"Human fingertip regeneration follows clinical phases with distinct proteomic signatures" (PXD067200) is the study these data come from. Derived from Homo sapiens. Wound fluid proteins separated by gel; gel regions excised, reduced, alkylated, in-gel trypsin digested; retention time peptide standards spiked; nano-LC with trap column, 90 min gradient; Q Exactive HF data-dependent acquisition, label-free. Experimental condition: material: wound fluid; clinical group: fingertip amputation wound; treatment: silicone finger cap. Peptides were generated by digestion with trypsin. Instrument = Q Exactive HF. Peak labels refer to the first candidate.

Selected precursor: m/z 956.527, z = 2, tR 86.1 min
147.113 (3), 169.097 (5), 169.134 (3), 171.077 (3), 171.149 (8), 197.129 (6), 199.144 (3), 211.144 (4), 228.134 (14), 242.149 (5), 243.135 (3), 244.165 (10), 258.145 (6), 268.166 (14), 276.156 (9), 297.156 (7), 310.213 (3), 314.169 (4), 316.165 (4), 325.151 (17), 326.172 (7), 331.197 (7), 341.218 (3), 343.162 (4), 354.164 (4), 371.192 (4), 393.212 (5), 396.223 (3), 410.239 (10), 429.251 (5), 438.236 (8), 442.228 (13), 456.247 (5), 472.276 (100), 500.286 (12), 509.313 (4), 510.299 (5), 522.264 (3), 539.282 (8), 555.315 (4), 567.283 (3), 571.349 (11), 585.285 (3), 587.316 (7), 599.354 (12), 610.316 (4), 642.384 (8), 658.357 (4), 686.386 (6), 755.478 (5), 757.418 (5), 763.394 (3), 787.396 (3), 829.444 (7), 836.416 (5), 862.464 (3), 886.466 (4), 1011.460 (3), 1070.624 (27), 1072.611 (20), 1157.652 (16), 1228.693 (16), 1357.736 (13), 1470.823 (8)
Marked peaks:
| m/z | ion |
|---|---|
| 147.11 | y1 +K |
| 276.16 | y2 +E |
| 472.28 | y4 +PV |
| 571.35 | y5 +V |
| 642.38 | y6 +A |
| 1070.62 | y10 |
| 1157.65 | y11 +S |
| 1228.69 | y12 +A |
| 1357.74 | y13 +E |
| 1470.82 | y14 +L |
| 314.17 | b3 +(+27.99)-VSV |
| 442.23 | b4 +Q |
| 555.32 | b5 +L |
| 258.15 | y2-H2O |
| 169.10 | int(PA) |
| 169.13 | int(VP-CO) |
| 197.13 | int(VP) |
| 228.13 | int(VQ) |
| 242.15 | int(QL) |
| 243.14 | int(LE) |
| 268.17 | int(AVP) |
| 316.17 | int(PAF) |
| 326.17 | int(PVE) |
| 341.22 | int(VQL) |
| 371.19 | int(QLE) |
| 429.25 | int(PAFL) |
| 500.29 | int(PAFLA) |
| 599.35 | int(PAFLAV) |
Peptide candidates:
  (+27.99)-VSVQLEASPAFLAVPVEK	50%
  VS(+27.99)VQLEASPAFLAVPVEK	30%
Precursor neutral mass: 1911.039 Da